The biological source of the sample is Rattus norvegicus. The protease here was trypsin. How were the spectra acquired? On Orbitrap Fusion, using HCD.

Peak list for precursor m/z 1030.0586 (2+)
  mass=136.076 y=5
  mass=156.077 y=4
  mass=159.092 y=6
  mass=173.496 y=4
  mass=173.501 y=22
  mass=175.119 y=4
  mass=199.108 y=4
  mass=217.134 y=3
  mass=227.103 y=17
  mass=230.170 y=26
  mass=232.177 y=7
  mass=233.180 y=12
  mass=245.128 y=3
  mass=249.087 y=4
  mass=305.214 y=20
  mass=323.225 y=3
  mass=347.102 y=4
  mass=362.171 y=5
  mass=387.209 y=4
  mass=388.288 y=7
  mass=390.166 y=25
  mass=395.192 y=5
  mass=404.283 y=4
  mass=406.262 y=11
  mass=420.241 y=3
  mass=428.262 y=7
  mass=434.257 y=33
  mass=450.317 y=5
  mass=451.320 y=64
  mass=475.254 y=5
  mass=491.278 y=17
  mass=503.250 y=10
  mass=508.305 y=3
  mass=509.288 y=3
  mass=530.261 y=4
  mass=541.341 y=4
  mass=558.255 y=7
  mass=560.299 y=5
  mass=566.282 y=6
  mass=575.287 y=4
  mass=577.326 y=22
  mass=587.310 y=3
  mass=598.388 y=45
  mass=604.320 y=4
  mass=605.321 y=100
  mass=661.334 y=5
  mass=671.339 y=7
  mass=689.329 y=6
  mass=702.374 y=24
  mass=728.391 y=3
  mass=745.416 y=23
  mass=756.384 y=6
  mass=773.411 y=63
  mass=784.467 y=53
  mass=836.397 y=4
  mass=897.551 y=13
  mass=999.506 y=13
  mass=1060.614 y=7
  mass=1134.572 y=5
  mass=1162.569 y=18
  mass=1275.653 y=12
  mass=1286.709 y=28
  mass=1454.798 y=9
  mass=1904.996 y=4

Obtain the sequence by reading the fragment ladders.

At charge 2+, a precursor m/z of 1030.0586 gives a neutral mass of 2058.103 Da.

Beginning at water plus a proton (19.018), read the y ions from the C-terminus:
y1 451.320: +432.302 = K(+304.21)
y2 598.388: +147.068 = F
y3 784.467: +186.079 = W
y4 897.551: +113.084 = L/I
y5 1060.614: +163.063 = Y
y7 1286.709: +226.095 = a gap that may be E + P (this step gives no order)
y9 1454.798: +168.089 = a gap that may be A + P (this step gives no order)
Remaining mass between the last y ion and MH+: 604.31 = a gap that may be H + Y, or N + W, after taking off the terminal +304.21 (this step gives no order)

Reading from the N-terminal end, the b series starts at a proton (1.007):
b1 434.257: +433.250 = E with the terminal +304.21
b2 491.278: +57.021 = G
b3 605.321: +114.043 = N
b4 702.374: +97.053 = P
b5 773.411: +71.037 = A
b7 999.506: +226.095 = a gap that may be E + P (this step gives no order)
b8 1162.569: +163.063 = Y
b9 1275.653: +113.084 = L/I
How far from the last b ion to MH+ minus water? 765.45 = an unresolved gap

Together the steps give [TMTpro]-EGNPA{226.095}YLWFK[TMTpro], with each open stretch written as its mass. Each L may be isoleucine.

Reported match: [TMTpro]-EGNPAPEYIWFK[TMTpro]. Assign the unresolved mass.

The gap of 226.095 is PE, calculated 226.095.
Total: 2058.107 Da calculated, 2058.103 Da from the precursor.

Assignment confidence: 99%
Annotated peaks: b3 (605.321); y1 (451.320); b5 (773.411); y3 (784.467); y2 (598.388); b1 (434.257); y7 (1286.709); int. PEY (390.166); b4 (702.374); a5 (745.416); a3 (577.326); whole tag (305.214); b8 (1162.569); b2 (491.278); int. PE (227.103); y4 (897.551); b7 (999.506); b9 (1275.653); a1 (406.262); int. PEYI (503.250); y9 (1454.798); int. PAPEYI (671.339); y5 (1060.614); int. PAPEY (558.255); immonium W (159.092); b5-NH3 (756.384); int. PEYIW (689.329); int. PAPE (395.192); a8 (1134.572); immonium Y (136.076); int. PE-CO (199.108); int. PEYIWF (836.397); b3-H2O (587.310)